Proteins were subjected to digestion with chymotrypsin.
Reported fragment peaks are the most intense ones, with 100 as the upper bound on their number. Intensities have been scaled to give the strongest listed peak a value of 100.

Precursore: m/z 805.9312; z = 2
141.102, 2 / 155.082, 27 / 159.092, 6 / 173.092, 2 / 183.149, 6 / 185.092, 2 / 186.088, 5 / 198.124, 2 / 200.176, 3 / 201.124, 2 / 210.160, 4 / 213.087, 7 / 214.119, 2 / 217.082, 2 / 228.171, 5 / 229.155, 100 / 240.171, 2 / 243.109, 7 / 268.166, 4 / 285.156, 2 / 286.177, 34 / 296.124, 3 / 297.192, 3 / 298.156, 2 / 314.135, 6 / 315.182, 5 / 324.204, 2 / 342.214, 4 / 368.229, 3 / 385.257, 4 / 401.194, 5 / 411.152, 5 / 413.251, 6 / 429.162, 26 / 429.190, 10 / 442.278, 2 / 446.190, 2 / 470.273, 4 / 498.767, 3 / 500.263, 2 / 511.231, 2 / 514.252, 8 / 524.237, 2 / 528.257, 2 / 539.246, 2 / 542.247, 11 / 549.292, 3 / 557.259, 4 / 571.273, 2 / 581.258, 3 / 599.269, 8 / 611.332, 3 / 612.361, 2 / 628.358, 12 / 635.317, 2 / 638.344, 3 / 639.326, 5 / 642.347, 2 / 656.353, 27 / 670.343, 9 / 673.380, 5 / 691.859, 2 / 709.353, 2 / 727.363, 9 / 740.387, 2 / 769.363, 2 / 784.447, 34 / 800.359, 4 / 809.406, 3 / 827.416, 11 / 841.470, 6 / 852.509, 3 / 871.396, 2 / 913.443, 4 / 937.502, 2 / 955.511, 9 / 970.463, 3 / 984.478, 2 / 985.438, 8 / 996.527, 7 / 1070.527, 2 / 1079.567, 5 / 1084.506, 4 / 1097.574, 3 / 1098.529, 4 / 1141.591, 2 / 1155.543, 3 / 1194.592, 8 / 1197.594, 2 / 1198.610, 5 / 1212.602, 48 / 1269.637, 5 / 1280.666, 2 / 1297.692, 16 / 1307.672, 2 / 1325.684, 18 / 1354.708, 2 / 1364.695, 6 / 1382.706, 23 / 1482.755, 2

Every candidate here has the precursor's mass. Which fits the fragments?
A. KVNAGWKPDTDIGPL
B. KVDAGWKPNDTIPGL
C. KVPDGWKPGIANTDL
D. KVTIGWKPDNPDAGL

Option A.

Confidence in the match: high, 99%
Matched peaks: 155.082 is int. GP; 159.092 is imm(W); 185.092 is int. PD-CO; 186.088 is int. NA; 200.176 is a2; 210.160 is b2-H2O; 213.087 is int. PD; 214.119 is int. VN; 217.082 is int. DT; 228.171 is b2; 229.155 is y2; 243.109 is int. NAG; 268.166 is y3-H2O; 285.156 is int. VNA; 286.177 is y3; 296.124 is int. PDT-H2O; 314.135 is int. PDT; 315.182 is int. WK; 324.204 is b3-H2O; 342.214 is b3; 385.257 is a4; 413.251 is b4; 429.162 is int. PDTD; 429.190 is int. NAGW; 442.278 is a5; 470.273 is b5; 498.767 is b9++; 542.247 is int. PDTDI; 549.292 is b10++; 599.269 is int. PDTDIG; 628.358 is a6; 638.344 is b6-H2O; 639.326 is b6-NH3; 656.353 is b6; 691.859 is b13++; 740.387 is b14++; 784.447 is b7; 809.406 is y8-H2O; 827.416 is y8; 937.502 is y9-H2O; 955.511 is y9; 996.527 is b9; 1079.567 is b10-H2O; 1097.574 is b10; 1141.591 is y10; 1194.592 is b11-H2O; 1198.610 is y11; 1212.602 is b11; 1297.692 is a12; 1307.672 is b12-H2O; 1325.684 is b12; 1354.708 is a13; 1364.695 is b13-H2O; 1382.706 is b13; 1482.755 is y14